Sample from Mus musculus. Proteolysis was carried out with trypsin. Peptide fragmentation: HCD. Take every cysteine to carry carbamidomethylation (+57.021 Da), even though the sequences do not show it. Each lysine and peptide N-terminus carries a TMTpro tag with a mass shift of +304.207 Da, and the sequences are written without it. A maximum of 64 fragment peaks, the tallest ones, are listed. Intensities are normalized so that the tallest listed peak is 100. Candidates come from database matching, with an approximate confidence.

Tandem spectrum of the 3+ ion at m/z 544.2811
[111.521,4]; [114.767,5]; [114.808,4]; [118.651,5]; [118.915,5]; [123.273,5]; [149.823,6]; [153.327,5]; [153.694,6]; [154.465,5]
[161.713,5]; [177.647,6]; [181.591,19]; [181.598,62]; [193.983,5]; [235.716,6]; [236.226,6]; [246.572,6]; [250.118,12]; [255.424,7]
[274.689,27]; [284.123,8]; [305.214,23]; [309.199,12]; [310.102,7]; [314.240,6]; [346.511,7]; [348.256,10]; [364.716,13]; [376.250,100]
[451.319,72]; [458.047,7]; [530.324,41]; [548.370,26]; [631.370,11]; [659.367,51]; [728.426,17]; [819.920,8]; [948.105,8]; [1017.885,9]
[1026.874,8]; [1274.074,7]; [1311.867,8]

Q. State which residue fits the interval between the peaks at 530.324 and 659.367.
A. Peak-to-peak difference 129.043; matches glutamate (E), residue mass 129.043.

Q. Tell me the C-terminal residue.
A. That is lysine (K).

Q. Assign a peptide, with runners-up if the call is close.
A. APGEQES[+79.9663]PK (99%)

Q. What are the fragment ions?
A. 451.319: y1, 548.370: y2, 274.689: y2^2, 376.250: b1, 530.324: b3, 659.367: b4, 309.199: y3-H3PO4^2, 348.256: a1, 631.370: a4, 284.123: internal PGE, 305.214: intact tag

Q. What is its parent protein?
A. Cardiac-enriched FHL2-interacting protein (CEFIP, D3Z1D3), residues 215 to 223.